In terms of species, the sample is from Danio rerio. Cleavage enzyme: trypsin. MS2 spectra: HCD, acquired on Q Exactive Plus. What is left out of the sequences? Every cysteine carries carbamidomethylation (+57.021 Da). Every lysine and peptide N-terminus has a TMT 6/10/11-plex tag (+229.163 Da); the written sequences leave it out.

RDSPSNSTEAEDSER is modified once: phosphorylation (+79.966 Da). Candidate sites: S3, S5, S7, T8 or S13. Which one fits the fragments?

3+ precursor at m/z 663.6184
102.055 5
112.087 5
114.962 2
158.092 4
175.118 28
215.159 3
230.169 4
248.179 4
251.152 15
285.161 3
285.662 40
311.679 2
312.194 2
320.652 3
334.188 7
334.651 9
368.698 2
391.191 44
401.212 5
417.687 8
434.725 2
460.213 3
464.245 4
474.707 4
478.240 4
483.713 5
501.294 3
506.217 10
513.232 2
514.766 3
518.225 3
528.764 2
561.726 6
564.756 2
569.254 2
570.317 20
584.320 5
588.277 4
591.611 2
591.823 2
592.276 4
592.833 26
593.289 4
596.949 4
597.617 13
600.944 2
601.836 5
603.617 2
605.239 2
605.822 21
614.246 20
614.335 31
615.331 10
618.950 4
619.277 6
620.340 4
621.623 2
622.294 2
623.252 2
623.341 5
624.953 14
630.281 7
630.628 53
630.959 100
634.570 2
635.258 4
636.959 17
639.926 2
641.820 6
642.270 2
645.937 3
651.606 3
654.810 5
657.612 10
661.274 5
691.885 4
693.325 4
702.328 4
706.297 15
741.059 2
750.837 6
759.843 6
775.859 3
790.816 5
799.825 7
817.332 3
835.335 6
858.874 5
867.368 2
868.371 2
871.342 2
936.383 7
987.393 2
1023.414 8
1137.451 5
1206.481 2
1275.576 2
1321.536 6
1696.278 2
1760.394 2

On the basis of b3²⁺ at 334.651, y12²⁺ at 661.274 and y12 at 1321.536, the site that fits is S3, not S5. S3 fits b3²⁺ at 334.651, y9 at 1023.414 and y12 at 1321.536; the alternative, S7, fails to. Supporting ion data: b3²⁺ at 334.651, y8 at 936.383 and y9 at 1023.414. Fit: S3, not T8. Result: site S3, RDS[Phospho]PSNSTEAEDSER.

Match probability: 0.99
Assigned peaks: 102.055 = immonium E; 112.087 = immonium R-NH3; 158.092 = y1-NH3; 175.118 = y1; 230.169 = whole tag; 251.152 = b2²⁺; 285.662 = b3-H3PO4²⁺; 334.188 = b4-H3PO4²⁺; 334.651 = b3²⁺; 391.191 = y3; 417.687 = b5-H2O²⁺; 434.725 = b6-H3PO4²⁺; 474.707 = b6-H2O²⁺; 478.240 = b7-H3PO4²⁺; 483.713 = b6²⁺; 501.294 = b2; 506.217 = y4; 518.225 = b7-H2O²⁺; 528.764 = b8-H3PO4²⁺; 570.317 = b3-H3PO4; 593.289 = b9-H3PO4²⁺; 630.959 = precursor-H3PO4³⁺; 635.258 = y5; 642.270 = b9²⁺; 657.612 = precursor-H2O³⁺; 661.274 = y12²⁺; 693.325 = b11-H3PO4²⁺; 706.297 = y6; 750.837 = b12-H3PO4²⁺; 790.816 = b12-H2O²⁺; 799.825 = b12²⁺; 817.332 = y7-H2O; 835.335 = y7; 858.874 = b14-H3PO4²⁺; 936.383 = y8; 1023.414 = y9; 1137.451 = y10; 1206.481 = y11-H2O; 1321.536 = y12